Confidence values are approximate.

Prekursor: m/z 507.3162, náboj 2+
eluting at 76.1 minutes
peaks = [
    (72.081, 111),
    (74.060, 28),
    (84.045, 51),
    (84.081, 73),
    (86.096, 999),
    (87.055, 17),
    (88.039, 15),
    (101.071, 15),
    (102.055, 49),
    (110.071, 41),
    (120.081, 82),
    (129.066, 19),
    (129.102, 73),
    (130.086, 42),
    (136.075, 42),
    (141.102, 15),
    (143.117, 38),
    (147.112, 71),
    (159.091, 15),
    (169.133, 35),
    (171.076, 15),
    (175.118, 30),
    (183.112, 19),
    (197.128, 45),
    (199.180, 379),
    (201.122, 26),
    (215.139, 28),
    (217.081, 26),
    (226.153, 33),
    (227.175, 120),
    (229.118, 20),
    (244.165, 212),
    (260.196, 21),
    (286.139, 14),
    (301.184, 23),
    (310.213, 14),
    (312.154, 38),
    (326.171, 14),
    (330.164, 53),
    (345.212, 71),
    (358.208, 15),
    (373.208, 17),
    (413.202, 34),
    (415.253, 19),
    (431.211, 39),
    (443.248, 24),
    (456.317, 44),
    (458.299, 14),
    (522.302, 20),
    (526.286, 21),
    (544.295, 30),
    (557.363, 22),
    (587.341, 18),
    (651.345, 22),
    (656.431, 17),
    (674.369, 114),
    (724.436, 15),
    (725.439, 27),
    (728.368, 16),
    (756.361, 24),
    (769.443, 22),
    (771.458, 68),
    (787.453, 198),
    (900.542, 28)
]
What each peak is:
mz,ion
74.06,immonium T
84.05,immonium E-18
84.08,immonium K-17
86.10,immonium L/I
102.06,immonium E
129.10,y1-18
130.09,y1-17
147.11,y1
183.11,internal LS-18
197.13,internal IT-18
199.18,a2
201.12,internal LS
215.14,internal IT
217.08,internal SE
226.15,y2-18
227.18,b2
244.17,y2
312.15,internal LSE-18
330.16,internal LSE
345.21,y3
431.21,internal SEIT
443.25,internal ILSE
458.30,y4
587.34,y5
674.37,y6
769.44,y7-18
787.45,y7
900.54,y8
Ranked matches: {"IILSEITPK": 0.99}
Elemental formula: C47H84N10O14 | Backbone bonds with an ion: 8 of 8 | Protein match: HLCS (MEDL_61781, A0A8S3V5V8)

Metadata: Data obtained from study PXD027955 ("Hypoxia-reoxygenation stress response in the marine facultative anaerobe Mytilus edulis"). Species sampled: Mytilus edulis. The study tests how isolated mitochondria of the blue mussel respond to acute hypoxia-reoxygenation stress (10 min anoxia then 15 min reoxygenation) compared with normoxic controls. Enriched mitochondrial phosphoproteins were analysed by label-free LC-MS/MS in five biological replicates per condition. Conditions of this sample: material: digestive gland mitochondria; extract: phosphoprotein enrichment; treatment: hypoxia-reoxygenation (10 min anoxia, 15 min reoxygenation). Protease for the digest: trypsin. Instrument: Q Exactive.